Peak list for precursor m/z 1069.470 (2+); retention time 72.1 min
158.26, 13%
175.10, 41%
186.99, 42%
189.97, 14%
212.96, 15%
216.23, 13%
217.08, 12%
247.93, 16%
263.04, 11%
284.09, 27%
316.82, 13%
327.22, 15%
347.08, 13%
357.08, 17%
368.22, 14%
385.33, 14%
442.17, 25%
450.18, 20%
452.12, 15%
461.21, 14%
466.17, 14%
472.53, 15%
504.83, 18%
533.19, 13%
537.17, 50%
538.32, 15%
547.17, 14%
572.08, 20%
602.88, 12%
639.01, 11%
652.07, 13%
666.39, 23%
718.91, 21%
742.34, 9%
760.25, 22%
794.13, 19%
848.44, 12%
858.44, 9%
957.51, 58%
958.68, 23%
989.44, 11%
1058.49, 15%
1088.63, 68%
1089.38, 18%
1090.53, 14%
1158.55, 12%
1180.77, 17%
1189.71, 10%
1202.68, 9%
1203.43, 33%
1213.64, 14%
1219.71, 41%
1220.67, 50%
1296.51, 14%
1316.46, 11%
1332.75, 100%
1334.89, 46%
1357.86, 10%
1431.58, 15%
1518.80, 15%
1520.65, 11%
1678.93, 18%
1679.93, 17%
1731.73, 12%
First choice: ADGESC(cam)SVLMMYQESKFR (very strong, 99%)
PTMs: carbamidomethylation on C6 | Chemical formula: C89H140N24O31S3 | Monoisotopic mass: 2136.9278 Da | Bond coverage: 12 of 17 | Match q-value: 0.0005 | Source protein: Antithrombin-III (SERPINC1, P41361) | Residues: 275-292 | Order not fixed by the main ion series: A1-D2, G3-S5, Y12-Q13, K16-F17
Assigned peaks:
mz,ion
175.10,y1
186.99,b2
216.23,a3
442.17,b5-H2O
450.18,y3
537.17,y4
538.32,y4 isotope
666.39,y5
760.25,y12++
957.51,y7
958.68,y7 isotope
1088.63,y8
1219.71,y9
1332.75,y10
1431.58,y11
1518.80,y12
1678.93,y13
1679.93,y13 isotope

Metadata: The origin of the sample is Danio rerio. Proteins were digested with trypsin. Mass spectrometer LTQ Orbitrap, fragmentation HCD. Fragment m/z values are accurate only to about 0.5.